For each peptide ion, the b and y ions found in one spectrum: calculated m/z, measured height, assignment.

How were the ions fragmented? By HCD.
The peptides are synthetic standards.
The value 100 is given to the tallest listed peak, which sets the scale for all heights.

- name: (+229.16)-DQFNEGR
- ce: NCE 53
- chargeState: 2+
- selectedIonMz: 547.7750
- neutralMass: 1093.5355
m/z, height, ion
175.119, 59, y1
232.140, 84, y2
345.197, 100, b1
361.183, 9, y3
473.256, 94, b2
475.226, 7, y4
620.324, 22, b3
622.294, 8, y5
734.367, 16, b4
750.353, 22, y6

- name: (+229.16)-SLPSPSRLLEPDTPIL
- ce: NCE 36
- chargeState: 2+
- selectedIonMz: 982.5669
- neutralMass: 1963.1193
m/z, height, ion
245.186, 6, y2
317.202, 42, b1
342.239, 20, y3
430.286, 45, b2
443.286, 3, y4
534.324, 2, b8(2+)
590.866, 5, b9(2+)
614.371, 11, b4
655.388, 38, b10(2+)
703.914, 5, b11(2+)
761.427, 100, b12(2+)
798.456, 6, b6
811.951, 30, b13(2+)
860.478, 15, b14(2+)
917.020, 23, b15(2+)
1180.725, 3, b9
1309.768, 19, b10
1350.763, 6, y12
1521.847, 17, b12
1534.848, 29, y14
1622.895, 6, b13
1647.932, 4, y15

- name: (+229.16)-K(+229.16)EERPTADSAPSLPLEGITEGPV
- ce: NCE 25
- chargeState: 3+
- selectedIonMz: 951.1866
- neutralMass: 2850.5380
m/z, height, ion
215.139, 75, y2
272.160, 50, y3
921.012, 100, b13(2+)
1011.536, 25, y10
1090.602, 25, b16(2+)
1119.113, 25, b17(2+)
1175.655, 50, b18(2+)
1226.178, 25, b19(2+)
1290.700, 50, b20(2+)
1319.210, 50, b21(2+)

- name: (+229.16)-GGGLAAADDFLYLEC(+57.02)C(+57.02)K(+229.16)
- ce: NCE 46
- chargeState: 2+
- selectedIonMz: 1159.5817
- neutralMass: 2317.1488
m/z, height, ion
287.192, 28, b1
344.213, 34, b2
376.276, 32, y1
401.235, 100, b3
514.319, 99, b4
536.306, 9, y2
585.356, 97, b5
656.393, 43, b6
696.337, 15, y3
727.430, 10, b7
825.380, 8, y4
842.457, 26, b8
938.464, 6, y5
957.484, 77, b9
1104.552, 13, b10

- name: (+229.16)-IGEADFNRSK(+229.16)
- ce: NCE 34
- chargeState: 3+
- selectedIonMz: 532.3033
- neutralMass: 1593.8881
m/z, height, ion
310.208, 2, y3(2+)
343.254, 8, b1
367.230, 2, y4(2+)
376.276, 8, y1
400.276, 2, b2
440.764, 100, y5(2+)
463.308, 16, y2
498.277, 1, y6(2+)
529.318, 10, b3
533.796, 10, y7(2+)
566.801, 3, b8(2+)
600.355, 3, b4
626.828, 8, y9(2+)
715.382, 27, b5
862.451, 2, b6

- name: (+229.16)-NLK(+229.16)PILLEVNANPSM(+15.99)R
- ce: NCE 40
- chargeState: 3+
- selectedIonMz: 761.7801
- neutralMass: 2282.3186
m/z, height, ion
175.119, 29, y1
344.213, 47, b1
407.781, 86, b3(2+)
456.308, 20, b4(2+)
457.297, 33, b2
506.239, 7, y4
512.850, 99, b5(2+)
569.392, 97, b6(2+)
620.282, 3, y5
625.934, 60, b7(2+)
690.455, 100, b8(2+)
691.319, 3, y6
739.989, 24, b9(2+)
797.011, 32, b10(2+)
805.362, 4, y7
814.555, 28, b3
832.529, 15, b11(2+)
889.551, 7, b12(2+)
904.431, 4, y8
911.608, 2, b4
1024.692, 9, b5
1137.776, 9, b6
1146.557, 3, y10
1250.860, 5, b7
1259.641, 1, y11
1379.903, 6, b8
1469.778, 2, y13
1478.971, 2, b9
1593.014, 2, b10

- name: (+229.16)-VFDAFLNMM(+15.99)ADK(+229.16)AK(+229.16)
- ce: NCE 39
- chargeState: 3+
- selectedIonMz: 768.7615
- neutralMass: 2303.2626
m/z, height, ion
329.239, 55, b1
376.276, 51, y1
402.789, 100, y3(2+)
447.313, 23, y2
460.302, 9, y4(2+)
476.307, 15, b2
495.821, 15, y5(2+)
569.339, 2, y6(2+)
591.334, 81, b3
662.371, 36, b4
691.880, 2, y8(2+)
748.422, 51, y9(2+)
804.571, 13, y3
809.440, 43, b5
857.475, 4, y11(2+)
919.598, 9, y4
922.524, 17, b6
988.523, 2, y13(2+)
990.635, 11, y5
1036.567, 15, b7
1167.607, 4, b8
1382.754, 2, y8